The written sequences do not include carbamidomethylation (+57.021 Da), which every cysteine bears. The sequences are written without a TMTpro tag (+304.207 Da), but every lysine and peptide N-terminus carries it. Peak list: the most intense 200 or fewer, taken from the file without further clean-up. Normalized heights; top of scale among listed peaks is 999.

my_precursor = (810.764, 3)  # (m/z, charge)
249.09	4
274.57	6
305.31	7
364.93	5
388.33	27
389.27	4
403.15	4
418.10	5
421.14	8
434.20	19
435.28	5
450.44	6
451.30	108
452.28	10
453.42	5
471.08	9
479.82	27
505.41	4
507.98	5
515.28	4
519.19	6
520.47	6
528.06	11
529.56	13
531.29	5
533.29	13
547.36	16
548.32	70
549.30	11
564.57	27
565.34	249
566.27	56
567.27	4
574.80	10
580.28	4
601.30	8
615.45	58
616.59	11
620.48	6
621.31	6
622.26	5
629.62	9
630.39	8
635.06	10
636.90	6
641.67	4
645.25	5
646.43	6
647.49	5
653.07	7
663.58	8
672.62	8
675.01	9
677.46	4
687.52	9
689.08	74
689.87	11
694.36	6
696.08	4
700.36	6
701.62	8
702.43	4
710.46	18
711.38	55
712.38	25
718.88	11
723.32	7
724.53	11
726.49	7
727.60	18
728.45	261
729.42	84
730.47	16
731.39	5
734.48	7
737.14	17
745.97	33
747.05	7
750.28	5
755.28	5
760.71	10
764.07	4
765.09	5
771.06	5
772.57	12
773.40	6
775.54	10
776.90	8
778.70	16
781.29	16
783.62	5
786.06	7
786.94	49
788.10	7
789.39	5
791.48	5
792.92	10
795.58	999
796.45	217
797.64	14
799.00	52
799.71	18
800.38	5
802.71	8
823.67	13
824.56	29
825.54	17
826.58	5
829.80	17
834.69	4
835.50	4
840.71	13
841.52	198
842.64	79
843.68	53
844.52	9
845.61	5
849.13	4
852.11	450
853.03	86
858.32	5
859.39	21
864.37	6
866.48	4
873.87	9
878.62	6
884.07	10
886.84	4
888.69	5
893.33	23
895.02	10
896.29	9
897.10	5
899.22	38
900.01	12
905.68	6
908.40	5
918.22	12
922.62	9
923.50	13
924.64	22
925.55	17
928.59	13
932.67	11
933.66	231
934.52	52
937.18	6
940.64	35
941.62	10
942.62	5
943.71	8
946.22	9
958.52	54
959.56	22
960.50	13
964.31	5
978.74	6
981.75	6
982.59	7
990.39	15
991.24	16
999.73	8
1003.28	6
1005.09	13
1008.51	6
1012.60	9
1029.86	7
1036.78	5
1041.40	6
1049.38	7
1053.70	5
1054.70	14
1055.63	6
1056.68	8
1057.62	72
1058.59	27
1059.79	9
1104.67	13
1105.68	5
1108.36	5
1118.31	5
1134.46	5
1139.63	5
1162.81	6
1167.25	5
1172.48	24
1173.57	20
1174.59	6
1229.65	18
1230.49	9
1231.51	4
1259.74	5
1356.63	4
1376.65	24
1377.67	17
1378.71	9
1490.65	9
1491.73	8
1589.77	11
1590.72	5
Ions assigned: 451.30 [y1]; 565.34 [y2]; 728.45 [y3]; 841.52 [y4]; 940.64 [y5]; 712.38 [b3]; 859.39 [b4]; 958.52 [b5]; 479.82 [b5++]; 1057.62 [b6]; 1172.48 [b7]; 615.45 [b8++]; 1376.65 [b9]; 689.08 [b9++]; 745.97 [b10++]; 795.58 [b11++]; 852.11 [b12++]; 933.66 [b13++]; 548.32 [y2-NH3]; 711.38 [y3-NH3]; 824.56 [y4-NH3]; 924.64 [b13-H2O++]; 452.28 [y1 iso1]; 549.30 [y2-NH3 iso1]; 566.27 [y2 iso1]; 729.42 [y3 iso1]; 825.54 [y4-NH3 iso1]; 842.64 [y4 iso1]; 941.62 [y5 iso1]; 959.56 [b5 iso1]; 1058.59 [b6 iso1]; 1173.57 [b7 iso1]; 1377.67 [b9 iso1]
Hits:
1. YEDFVVDGFNVLYNK 99%
Modified residues: only the fixed ones | Theoretical neutral mass: 2429.2764 Da | Share of listed intensity explained: 65% | Backbone bonds with an ion: 12 of 14 | Protein: Pyridoxal-dependent decarboxylase domain-containing protein 1 (PDXDC1, Q6P996) | Location: 158-172 | Order not fixed by the main ion series: Y1-D3

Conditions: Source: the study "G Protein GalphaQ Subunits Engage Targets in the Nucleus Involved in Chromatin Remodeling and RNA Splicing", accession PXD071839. Sample organism: Homo sapiens. Sample conditions: strain: HEK293A; material: cells; extract: streptavidin pulldown of biotinylated proteins; multiplexed conditions: Galphaq(Q209L)-TurboID, Galphaq(wild type)-TurboID, TurboID-CaaX control. Peptides were generated by digestion with trypsin. Fragmentation: CID; instrument: Orbitrap Fusion. Fragment masses are of low resolution, good to about 0.5 m/z.